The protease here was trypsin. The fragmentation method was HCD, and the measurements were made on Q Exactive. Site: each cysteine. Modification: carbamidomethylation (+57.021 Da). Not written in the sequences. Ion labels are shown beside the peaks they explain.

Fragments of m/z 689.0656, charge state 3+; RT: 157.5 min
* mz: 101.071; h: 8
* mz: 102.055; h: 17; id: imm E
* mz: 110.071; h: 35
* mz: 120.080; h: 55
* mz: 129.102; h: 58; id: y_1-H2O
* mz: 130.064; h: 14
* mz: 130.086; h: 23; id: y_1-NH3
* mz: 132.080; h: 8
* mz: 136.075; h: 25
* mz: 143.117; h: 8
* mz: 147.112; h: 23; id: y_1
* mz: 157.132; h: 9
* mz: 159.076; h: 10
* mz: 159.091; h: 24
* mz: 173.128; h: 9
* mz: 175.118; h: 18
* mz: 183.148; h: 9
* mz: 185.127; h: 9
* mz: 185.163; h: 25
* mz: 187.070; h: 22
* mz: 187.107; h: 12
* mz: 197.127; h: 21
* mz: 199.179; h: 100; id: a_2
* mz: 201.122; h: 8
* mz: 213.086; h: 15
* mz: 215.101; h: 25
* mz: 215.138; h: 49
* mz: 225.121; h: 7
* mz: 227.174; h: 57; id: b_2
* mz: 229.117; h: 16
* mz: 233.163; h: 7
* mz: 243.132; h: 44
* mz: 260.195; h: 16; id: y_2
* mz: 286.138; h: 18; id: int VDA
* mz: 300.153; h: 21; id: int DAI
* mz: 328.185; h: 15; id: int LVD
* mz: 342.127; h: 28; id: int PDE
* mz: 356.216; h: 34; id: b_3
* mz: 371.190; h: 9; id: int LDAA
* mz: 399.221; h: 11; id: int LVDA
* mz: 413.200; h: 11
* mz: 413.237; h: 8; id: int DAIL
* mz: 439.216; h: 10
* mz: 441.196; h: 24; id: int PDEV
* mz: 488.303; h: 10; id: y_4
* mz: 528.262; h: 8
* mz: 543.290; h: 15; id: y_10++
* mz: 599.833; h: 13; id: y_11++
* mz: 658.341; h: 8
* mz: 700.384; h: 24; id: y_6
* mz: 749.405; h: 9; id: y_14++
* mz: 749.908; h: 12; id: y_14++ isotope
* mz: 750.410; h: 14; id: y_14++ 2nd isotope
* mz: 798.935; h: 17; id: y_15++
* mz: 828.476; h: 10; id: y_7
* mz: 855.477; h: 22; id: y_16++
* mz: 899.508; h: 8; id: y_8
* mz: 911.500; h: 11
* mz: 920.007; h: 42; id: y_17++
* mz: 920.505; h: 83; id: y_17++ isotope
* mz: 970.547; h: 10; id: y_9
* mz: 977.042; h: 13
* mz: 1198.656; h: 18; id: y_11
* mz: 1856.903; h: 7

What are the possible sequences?
* ILELVDAILDAAKPDEVLK	99%

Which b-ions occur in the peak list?
b2 and b3.

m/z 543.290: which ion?
The peak at m/z 543.290 belongs to y_10++, i.e. the last 10 residues (DAAKPDEVLK), charge 2+.

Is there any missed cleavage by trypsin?
Zero missed sites.